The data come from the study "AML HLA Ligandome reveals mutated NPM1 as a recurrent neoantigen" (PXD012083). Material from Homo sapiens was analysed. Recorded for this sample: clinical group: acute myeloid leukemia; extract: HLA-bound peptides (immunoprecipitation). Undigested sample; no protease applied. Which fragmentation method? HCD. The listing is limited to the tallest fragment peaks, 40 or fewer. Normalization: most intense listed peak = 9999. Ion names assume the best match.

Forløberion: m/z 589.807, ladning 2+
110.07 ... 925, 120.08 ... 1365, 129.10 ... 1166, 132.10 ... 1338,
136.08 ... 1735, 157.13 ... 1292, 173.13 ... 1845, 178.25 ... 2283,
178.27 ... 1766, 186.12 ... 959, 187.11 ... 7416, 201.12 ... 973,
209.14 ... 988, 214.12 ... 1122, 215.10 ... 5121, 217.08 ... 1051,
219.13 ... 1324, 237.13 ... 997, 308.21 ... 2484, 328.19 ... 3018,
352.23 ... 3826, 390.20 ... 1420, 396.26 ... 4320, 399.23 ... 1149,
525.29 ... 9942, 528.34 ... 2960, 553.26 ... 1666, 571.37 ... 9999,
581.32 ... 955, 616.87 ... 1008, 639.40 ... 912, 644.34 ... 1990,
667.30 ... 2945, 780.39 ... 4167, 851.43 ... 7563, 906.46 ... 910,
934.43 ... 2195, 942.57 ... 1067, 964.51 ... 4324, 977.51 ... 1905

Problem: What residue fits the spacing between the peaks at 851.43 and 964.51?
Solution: A residue mass of 113.08, that of leucine or isoleucine (L/I), matches the observed gap of 113.08.

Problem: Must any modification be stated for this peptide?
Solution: No, there is none to report.

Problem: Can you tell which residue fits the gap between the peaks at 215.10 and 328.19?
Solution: The gap comes to 113.09. The residue that fits is leucine or isoleucine (L/I), residue mass 113.08.

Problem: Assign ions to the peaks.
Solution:
ion	m/z
y(1)-H2O	129.10
imm Y	136.08
a(2)	187.11
b(2)	215.10
b(3)	328.19
y(3)	390.20
b(4)	399.23
y(4)	553.26
y(5)	667.30
y(6)	780.39
y(7)	851.43
y(8)	964.51

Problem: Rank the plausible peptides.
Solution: DVIAINYNEK
Assignment confidence: 99%

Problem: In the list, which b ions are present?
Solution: b2, b3 and b4.

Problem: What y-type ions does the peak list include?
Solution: y3, y4, y5, y6, y7 and y8.

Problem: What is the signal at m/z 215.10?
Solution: m/z 215.10 is identified as b(2), representing the first 2 residues (DV), charge 1+.